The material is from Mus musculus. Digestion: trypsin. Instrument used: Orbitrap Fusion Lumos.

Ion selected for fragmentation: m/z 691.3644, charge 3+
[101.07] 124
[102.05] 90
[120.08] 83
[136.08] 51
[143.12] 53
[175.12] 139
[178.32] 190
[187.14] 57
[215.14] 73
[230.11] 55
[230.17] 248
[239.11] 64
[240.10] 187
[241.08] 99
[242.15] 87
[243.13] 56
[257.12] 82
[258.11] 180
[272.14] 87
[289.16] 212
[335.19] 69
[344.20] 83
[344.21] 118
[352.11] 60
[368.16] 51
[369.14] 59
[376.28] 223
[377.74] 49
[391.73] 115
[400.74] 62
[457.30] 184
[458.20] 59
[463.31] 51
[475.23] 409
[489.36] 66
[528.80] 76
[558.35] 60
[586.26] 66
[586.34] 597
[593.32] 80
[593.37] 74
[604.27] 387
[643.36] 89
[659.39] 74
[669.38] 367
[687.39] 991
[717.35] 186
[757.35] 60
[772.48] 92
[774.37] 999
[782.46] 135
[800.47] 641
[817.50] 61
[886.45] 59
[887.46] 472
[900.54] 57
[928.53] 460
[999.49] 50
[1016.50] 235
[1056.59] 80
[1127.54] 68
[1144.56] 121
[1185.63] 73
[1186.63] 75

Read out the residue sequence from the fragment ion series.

Precursor at m/z 691.3644 and 3+, hence neutral mass 2071.071 Da.

Starting from water plus a proton (19.018), the y series reads from the C-terminus:
y1 175.12: +156.10 = R
y2 289.16: +114.04 = N
y(n) 475.23: +186.07 = a gap that fits W, or A + D, or E + G (order open)
y(n) 604.27: +129.04 = E
y(n) 717.35: +113.08 = L/I
y(n) 774.37: +57.02 = G
y(n) 887.46: +113.09 = L/I
y(n) 1016.50: +129.04 = E
y(n) 1144.56: +128.06 = Q
Going from the last y ion to the whole peptide (MH+): 927.52 = an open gap

b series, N-terminal end first, starting from the mass of a proton (1.007):
b1 344.21: +343.20 = N with the terminal +229.16
b2 457.30: +113.09 = L/I
b3 586.34: +129.04 = E
b4 687.39: +101.05 = T
b5 800.47: +113.08 = L/I
b6 928.53: +128.06 = Q
b7 1056.59: +128.06 = Q
b8 1185.63: +129.04 = E

These singly charged ions give only part of the sequence: (tmt)-NLETLQQELGLE[186.07]NR. Any L could be I.

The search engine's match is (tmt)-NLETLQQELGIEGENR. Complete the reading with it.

The gap of 186.07 is GE, calculated 186.064.
Peptide mass: 2071.075 Da (calculated).

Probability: 0.99
Labelled peaks: {"175.12": "y1", "289.16": "y2", "475.23": "y4", "604.27": "y5", "717.35": "y6", "774.37": "y7", "887.46": "y8", "1016.50": "y9", "1144.56": "y10", "344.21": "b1", "457.30": "b2", "586.34": "b3", "687.39": "b4", "800.47": "b5", "928.53": "b6", "1056.59": "b7", "1185.63": "b8", "272.14": "y2-17", "458.20": "y4-17", "586.26": "y5-18", "757.35": "y7-17", "1127.54": "y10-17", "669.38": "b4-18", "782.46": "b5-18", "558.35": "a3", "659.39": "a4", "772.48": "a5", "900.54": "a6", "187.14": "int TL-28", "215.14": "int TL", "230.11": "int QE-28", "240.10": "int QE-18", "242.15": "int LQ", "243.13": "int LE", "257.12": "int QQ", "258.11": "int QE", "101.07": "Q immonium", "102.05": "E immonium", "230.17": "intact tag", "1186.63": "b8 13C"}